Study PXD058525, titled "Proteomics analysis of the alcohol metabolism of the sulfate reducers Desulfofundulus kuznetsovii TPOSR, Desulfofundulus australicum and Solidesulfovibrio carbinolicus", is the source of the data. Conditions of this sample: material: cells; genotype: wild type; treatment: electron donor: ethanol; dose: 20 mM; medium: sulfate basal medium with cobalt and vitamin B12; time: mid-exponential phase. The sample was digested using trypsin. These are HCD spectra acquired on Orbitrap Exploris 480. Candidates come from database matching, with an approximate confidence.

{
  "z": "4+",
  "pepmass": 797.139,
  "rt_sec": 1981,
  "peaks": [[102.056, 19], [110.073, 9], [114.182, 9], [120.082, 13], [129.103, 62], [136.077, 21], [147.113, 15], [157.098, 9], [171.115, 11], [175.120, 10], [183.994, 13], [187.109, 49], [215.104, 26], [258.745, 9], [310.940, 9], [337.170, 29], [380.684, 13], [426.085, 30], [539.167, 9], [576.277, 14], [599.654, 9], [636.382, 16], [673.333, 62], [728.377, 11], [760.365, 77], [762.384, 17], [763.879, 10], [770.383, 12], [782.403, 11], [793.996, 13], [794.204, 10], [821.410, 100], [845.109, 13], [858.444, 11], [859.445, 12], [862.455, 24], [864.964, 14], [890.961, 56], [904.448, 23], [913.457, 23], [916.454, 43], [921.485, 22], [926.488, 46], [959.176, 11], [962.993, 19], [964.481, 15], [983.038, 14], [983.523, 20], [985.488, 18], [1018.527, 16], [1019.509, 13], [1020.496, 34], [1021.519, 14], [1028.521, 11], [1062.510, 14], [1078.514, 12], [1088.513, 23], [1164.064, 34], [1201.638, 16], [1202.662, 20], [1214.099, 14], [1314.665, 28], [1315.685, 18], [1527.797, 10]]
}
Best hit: AYAFDRLRDSLFADPSVDTEGVSPTDNAR, 0.90
Modifications: none
Chemical formula: C137H209N39O49
Bonds covered: 12 of 28
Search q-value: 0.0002
Protein: DNA polymerase I (polA, A0A4P6HPB9)
Neutral mass: 3184.527 Da
Residues whose order the peaks leave open: A1-F12, A13-D14, P15-S16, T19-E20, D26-A28
Ion assignments: 102.06 (immonium E), 120.08 (immonium F), 136.08 (immonium Y), 175.12 (y1), 337.17 (y6(2+)), 380.68 (y7(2+)), 576.28 (y5), 673.33 (y6), 728.38 (b12(2+)), 760.37 (y7), 821.41 (b14(2+)), 859.45 (y8), 904.45 (b25(3+)), 913.46 (b16(2+)), 916.45 (y9), 962.99 (b17(2+)), 1020.50 (b18(2+)), 1062.51 (b19-NH3(2+)), 1088.51 (y21-NH3(2+)), 1164.06 (b21(2+))